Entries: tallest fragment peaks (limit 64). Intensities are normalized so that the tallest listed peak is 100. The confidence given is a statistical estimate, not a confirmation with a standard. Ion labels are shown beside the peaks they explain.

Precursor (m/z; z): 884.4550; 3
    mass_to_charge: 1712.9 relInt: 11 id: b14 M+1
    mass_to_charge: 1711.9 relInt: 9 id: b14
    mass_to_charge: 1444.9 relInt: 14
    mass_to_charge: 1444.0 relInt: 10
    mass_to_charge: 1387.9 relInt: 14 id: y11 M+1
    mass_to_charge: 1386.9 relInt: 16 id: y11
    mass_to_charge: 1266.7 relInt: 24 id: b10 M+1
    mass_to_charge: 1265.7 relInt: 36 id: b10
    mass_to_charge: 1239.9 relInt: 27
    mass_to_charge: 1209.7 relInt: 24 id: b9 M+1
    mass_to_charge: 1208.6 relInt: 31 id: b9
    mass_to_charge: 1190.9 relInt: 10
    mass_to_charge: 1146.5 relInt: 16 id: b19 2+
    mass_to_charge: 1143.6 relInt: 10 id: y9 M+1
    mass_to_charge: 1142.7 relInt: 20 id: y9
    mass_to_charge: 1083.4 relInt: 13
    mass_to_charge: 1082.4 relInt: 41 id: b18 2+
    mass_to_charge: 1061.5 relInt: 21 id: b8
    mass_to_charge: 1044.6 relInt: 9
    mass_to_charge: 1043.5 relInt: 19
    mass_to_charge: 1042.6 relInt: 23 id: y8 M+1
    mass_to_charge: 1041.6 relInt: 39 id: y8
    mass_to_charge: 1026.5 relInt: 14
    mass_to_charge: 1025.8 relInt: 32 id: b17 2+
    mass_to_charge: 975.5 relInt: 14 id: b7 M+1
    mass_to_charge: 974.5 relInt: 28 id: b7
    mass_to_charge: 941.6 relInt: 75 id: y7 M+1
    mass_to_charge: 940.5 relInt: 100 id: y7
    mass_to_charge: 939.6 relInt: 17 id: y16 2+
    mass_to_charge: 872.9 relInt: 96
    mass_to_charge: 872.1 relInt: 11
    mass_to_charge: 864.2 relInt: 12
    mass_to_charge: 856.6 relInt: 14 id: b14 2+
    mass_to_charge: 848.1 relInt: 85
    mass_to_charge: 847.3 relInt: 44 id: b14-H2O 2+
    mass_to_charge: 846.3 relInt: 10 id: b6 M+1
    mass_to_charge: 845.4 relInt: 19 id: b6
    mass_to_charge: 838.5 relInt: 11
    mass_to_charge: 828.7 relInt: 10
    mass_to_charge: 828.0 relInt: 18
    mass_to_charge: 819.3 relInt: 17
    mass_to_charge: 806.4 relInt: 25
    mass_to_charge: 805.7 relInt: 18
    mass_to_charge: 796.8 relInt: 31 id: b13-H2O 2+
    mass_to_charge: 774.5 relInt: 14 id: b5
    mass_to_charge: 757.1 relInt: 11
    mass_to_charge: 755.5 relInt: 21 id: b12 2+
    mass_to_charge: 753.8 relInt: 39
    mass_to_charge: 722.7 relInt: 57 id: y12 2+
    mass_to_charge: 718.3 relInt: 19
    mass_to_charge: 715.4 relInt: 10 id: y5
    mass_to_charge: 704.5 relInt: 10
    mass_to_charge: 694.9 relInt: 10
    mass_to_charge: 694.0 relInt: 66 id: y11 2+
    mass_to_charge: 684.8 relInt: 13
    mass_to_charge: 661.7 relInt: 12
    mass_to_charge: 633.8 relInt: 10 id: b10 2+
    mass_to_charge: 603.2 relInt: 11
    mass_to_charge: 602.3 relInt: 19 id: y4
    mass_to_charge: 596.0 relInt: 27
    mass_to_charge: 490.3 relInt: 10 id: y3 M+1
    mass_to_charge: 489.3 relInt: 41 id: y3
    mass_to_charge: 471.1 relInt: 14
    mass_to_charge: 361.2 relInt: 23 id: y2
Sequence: [TMT6plex]-WTADAAESFGPFTTPQLLQWR - near certain, 99%
Mods: a TMT 6/10/11-plex tag on the N-terminus | Molecular formula: C121[13C]4H180N29[15N]O34 | Calculated mass: 2650.3383 Da | Error: +1.8 ppm | Explained intensity: 63% | Backbone bonds with an ion: 13 of 20 | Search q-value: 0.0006 | From protein: GYF domain-containing protein (PAPYR_3876, A0ABQ8ULS8) | Protein positions: 464-484 | Measured neutral mass: 2650.343 Da | Order not shown by the fragments: W1-A5, P11-F12, P15-Q16, W20-R21

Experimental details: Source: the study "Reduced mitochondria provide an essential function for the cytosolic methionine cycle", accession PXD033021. Source organism: Paratrimastix pyriformis. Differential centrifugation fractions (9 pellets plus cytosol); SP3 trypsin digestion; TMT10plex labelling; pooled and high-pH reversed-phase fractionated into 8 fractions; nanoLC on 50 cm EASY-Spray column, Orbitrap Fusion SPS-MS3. The sample: material: cells; tmt channels: differential centrifugation subcellular fractions (LOPIT). The enzyme used for digestion was trypsin. Instrument: Orbitrap Fusion, CID. Expect fragment mass errors of up to 0.5 m/z.